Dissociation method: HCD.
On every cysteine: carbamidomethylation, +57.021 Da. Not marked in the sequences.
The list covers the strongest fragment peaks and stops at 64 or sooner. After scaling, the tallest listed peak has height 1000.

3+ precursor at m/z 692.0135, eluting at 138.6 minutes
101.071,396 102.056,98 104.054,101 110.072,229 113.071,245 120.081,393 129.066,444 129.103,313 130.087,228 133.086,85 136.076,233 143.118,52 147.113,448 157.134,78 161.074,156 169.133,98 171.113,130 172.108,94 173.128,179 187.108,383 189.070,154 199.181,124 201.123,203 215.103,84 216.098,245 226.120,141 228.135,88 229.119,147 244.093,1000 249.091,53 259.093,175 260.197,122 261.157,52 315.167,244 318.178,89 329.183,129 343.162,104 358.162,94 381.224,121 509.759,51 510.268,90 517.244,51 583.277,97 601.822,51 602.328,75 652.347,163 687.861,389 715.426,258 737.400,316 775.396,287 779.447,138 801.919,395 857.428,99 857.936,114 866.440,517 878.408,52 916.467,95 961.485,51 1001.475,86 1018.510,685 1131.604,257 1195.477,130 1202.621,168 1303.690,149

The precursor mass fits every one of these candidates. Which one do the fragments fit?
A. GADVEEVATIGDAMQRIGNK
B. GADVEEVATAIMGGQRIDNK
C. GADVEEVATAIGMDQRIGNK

Candidate C.

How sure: near certain
Fragment ions: y1 at 147.113, y2 at 261.157, y3 at 318.178, y6 at 715.426, y8 at 961.485, y9 at 1018.510, y9(2+) at 509.759, y10 at 1131.604, y11 at 1202.621, y11(2+) at 601.822, y12 at 1303.690, y12(2+) at 652.347, y13(2+) at 687.861, y14(2+) at 737.400, y15(2+) at 801.919, y16(2+) at 866.440, b2 at 129.066, b3 at 244.093, b4 at 343.162, y1-18 at 129.103, y1-17 at 130.087, y9-17 at 1001.475, y16-18(2+) at 857.428, y16-17(2+) at 857.936, a2 at 101.071, a3 at 216.098, a4 at 315.167, internal VA-28 at 143.118, internal GM-28 at 161.074, internal VA at 171.113, internal DV-28 at 187.108, internal GM at 189.070, internal VE-28 at 201.123, internal DV at 215.103, internal VE at 229.119, internal EE at 259.093, internal VEE at 358.162, E immonium at 102.056, M immonium at 104.054, y11(2+)+i at 602.328